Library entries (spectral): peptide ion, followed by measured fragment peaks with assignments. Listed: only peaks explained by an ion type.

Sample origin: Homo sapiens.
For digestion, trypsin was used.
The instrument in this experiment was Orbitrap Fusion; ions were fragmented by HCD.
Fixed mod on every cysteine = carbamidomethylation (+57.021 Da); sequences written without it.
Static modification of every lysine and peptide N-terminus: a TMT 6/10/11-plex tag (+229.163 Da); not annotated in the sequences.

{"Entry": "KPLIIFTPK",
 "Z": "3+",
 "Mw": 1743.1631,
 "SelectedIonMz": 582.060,
 "ms2": [
  {"peak_mz": 120.081, "height": 18, "annotation": "imm. F"},
  {"peak_mz": 183.149, "height": 9, "annotation": "PL-28 internal"},
  {"peak_mz": 211.143, "height": 13, "annotation": "PL internal"},
  {"peak_mz": 230.169, "height": 67, "annotation": "whole tag"},
  {"peak_mz": 237.168, "height": 11, "annotation": "y2^2"},
  {"peak_mz": 294.217, "height": 16, "annotation": "b1^2"},
  {"peak_mz": 324.229, "height": 10, "annotation": "PLI internal"},
  {"peak_mz": 342.743, "height": 5, "annotation": "b2^2"},
  {"peak_mz": 376.275, "height": 36, "annotation": "y1"},
  {"peak_mz": 399.285, "height": 70, "annotation": "b3^2"},
  {"peak_mz": 455.827, "height": 73, "annotation": "b4^2"},
  {"peak_mz": 473.327, "height": 100, "annotation": "y2"},
  {"peak_mz": 512.368, "height": 43, "annotation": "b5^2"},
  {"peak_mz": 556.363, "height": 6, "annotation": "y3-18"},
  {"peak_mz": 559.436, "height": 8, "annotation": "a1"},
  {"peak_mz": 574.374, "height": 21, "annotation": "y3"},
  {"peak_mz": 585.904, "height": 14, "annotation": "b6^2"},
  {"peak_mz": 587.427, "height": 32, "annotation": "b1"},
  {"peak_mz": 703.434, "height": 5, "annotation": "y4-18"},
  {"peak_mz": 721.439, "height": 27, "annotation": "y4"},
  {"peak_mz": 797.564, "height": 14, "annotation": "b3"},
  {"peak_mz": 834.526, "height": 15, "annotation": "y5"},
  {"peak_mz": 910.641, "height": 9, "annotation": "b4"},
  {"peak_mz": 947.601, "height": 6, "annotation": "y6"},
  {"peak_mz": 1157.749, "height": 6, "annotation": "y8"}
]}
Match confidence: confident, 99%